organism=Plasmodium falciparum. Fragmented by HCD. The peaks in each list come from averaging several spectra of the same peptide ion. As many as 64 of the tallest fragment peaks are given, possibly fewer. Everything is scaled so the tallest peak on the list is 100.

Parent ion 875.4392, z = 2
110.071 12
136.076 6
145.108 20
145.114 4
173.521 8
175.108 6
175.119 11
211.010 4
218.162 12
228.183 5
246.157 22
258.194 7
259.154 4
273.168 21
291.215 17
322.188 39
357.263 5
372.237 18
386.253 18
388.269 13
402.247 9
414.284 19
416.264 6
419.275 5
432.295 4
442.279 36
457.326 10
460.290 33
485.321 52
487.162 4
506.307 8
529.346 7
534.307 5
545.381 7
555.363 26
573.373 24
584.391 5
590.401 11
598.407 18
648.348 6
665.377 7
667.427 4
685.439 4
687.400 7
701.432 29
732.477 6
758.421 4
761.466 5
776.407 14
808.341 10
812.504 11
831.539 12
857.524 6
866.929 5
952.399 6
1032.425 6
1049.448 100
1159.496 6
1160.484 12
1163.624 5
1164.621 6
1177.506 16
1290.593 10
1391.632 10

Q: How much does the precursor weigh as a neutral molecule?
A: Multiplying (m/z − 1.00728) by 2 gives a neutral mass of 1748.864 Da.

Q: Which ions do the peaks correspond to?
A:
1049.448	y9
322.188	y2
442.279	b3-H2O
460.290	b3
701.432	b5
555.363	b4-H2O
573.373	b4
246.157	b1
145.108	tag ion
1177.506	y10
218.162	a1
1160.484	y10-NH3
175.119	y1
1391.632	y12
808.341	y6
1290.593	y11
545.381	a4
952.399	y8
1032.425	y9-NH3
1159.496	y10-H2O
866.929	parent-NH3 2+
487.162	PC[Carbamidomethyl]ND internal
432.295	a3

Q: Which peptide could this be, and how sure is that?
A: [iTRAQ4plex]-TITLQPGSPC[Carbamidomethyl]NDFR
Probability correct: 99%

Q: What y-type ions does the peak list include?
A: y1, y2, y6, y8, y9, y10, y11 and y12.

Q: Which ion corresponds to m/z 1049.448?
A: mz=1049.448; ion=y9; description=the last 9 residues (PGSPCNDFR), charge 1+

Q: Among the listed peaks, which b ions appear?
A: b1, b3, b4 and b5.